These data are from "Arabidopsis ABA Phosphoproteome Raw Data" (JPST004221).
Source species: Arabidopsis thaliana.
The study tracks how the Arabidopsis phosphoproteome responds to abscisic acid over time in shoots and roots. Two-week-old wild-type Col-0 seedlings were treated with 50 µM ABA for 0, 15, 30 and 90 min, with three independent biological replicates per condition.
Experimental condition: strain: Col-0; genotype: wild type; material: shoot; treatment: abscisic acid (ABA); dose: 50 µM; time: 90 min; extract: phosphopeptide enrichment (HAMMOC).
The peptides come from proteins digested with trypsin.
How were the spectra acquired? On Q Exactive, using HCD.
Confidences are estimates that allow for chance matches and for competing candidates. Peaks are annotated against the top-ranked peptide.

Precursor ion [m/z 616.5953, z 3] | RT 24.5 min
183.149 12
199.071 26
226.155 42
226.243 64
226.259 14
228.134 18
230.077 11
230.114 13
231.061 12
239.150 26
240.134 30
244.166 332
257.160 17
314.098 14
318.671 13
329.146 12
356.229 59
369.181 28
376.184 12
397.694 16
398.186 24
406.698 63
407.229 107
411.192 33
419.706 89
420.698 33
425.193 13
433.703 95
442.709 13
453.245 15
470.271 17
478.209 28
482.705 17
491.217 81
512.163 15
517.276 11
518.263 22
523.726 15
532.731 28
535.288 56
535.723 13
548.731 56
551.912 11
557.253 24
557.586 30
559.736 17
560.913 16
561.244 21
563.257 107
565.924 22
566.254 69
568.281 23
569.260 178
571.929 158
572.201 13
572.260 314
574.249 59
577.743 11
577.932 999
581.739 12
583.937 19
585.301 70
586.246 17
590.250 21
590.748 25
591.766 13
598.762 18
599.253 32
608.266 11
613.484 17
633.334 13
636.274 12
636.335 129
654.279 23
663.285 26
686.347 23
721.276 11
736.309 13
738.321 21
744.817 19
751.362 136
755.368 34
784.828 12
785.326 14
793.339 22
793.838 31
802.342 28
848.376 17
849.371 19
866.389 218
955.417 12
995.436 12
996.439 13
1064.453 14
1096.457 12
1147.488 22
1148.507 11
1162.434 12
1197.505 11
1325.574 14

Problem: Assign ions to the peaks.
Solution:
y2 244.17
y3 407.23
y4 535.29
y5 636.34
y5^2+ 318.67
y6 751.36
y6^2+ 376.18
y7 866.39
y7^2+ 433.70
y8 995.44
y9 1162.43
b2 257.16
b3 356.23
b4 470.27
b5 585.30
b6 686.35
b12^2+ 721.28
y2-H2O 226.16
y4-H2O 517.28
y4-NH3 518.26
y7-H2O 848.38
y7-NH3 849.37
y9-H3PO4 1064.45
y9-H3PO4^2+ 532.73
b2-H2O 239.15
b2-NH3 240.13
b4-NH3 453.25
b7-H3PO4 755.37
b8-H3PO4^2+ 442.71
b11-H3PO4^2+ 608.27
b14-H3PO4^2+ 802.34
prec-H3PO4^3+ 583.94
internal VND 329.15
y8 13C 996.44

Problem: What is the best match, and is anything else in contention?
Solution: KQVNDTS(+79.97)EDDTQYPK
Posterior probability: 0.98

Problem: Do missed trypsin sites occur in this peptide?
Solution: 1 missed: after K1.

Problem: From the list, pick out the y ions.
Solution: y2, y3, y4, y5, y6, y7, y8 and y9.

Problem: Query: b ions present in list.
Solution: b2, b3, b4, b5, b6 and b12.